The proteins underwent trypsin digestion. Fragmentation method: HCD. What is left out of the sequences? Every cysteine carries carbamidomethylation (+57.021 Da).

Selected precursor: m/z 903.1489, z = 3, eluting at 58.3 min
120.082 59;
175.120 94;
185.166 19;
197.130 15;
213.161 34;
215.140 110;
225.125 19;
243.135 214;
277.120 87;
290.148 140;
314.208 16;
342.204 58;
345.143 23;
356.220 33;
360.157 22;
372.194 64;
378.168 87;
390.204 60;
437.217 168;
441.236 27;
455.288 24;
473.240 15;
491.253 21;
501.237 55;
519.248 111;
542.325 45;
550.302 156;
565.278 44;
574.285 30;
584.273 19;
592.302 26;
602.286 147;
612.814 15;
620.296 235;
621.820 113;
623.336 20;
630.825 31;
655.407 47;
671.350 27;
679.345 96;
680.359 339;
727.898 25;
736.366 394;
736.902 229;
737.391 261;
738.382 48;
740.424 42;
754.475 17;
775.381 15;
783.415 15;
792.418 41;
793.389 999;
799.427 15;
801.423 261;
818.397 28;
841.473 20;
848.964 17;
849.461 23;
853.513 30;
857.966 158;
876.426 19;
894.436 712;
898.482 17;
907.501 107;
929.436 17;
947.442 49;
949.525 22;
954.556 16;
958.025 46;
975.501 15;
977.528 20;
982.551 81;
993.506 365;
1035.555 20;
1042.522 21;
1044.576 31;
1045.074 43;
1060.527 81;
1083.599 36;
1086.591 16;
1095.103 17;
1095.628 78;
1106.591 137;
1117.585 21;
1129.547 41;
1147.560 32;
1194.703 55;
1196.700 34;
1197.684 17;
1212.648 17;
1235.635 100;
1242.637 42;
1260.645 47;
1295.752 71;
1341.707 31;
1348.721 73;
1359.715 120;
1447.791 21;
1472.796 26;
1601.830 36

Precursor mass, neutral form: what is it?
Applying (m/z − 1.00728) × 3 yields 2706.425 Da.

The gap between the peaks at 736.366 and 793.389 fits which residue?
The peaks are 57.023 apart, matching glycine (G) with residue mass 57.021.

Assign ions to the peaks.
* 120.082 = imm(F)
* 175.120 = y1
* 185.166 = internal-LV-CO
* 213.161 = internal-LV
* 215.140 = a2
* 225.125 = b2-H2O
* 243.135 = b2
* 277.120 = internal-FE
* 290.148 = y2
* 314.208 = internal-ISL
* 342.204 = internal-VLE
* 345.143 = internal-TGGE
* 356.220 = internal-LEL
* 360.157 = internal-FET-H2O
* 372.194 = b3-H2O
* 378.168 = internal-FET
* 390.204 = b3
* 437.217 = y3
* 441.236 = internal-PTEI
* 455.288 = internal-LVLE
* 491.253 = a4
* 501.237 = b4-H2O
* 519.248 = b4
* 550.302 = y4
* 592.302 = a5
* 602.286 = b5-H2O
* 620.296 = b5
* 679.345 = y5
* 736.366 = y6
* 775.381 = y7-H2O
* 793.389 = y7
* 818.397 = b7
* 876.426 = y8-H2O
* 894.436 = y8
* 929.436 = b8-H2O
* 947.442 = b8
* 975.501 = y9-H2O
* 993.506 = y9
* 1042.522 = b9-H2O
* 1044.576 = y19^2+
* 1045.074 = y19^2+ isotope
* 1060.527 = b9
* 1086.591 = y20-NH3^2+
* 1095.103 = y20^2+
* 1106.591 = y10
* 1129.547 = b10-H2O
* 1147.560 = b10
* 1235.635 = y11
* 1242.637 = b11-H2O
* 1260.645 = b11
* 1341.707 = b12-H2O
* 1348.721 = y12
* 1359.715 = b12
* 1447.791 = y13
* 1472.796 = b13
* 1601.830 = b14

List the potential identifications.
EIFETPTEISLVLELVTGGELFDR (high, 99%)

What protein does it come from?
Calcium/calmodulin-dependent protein kinase type IV (CAMK4, Q16566), residues 106 to 129.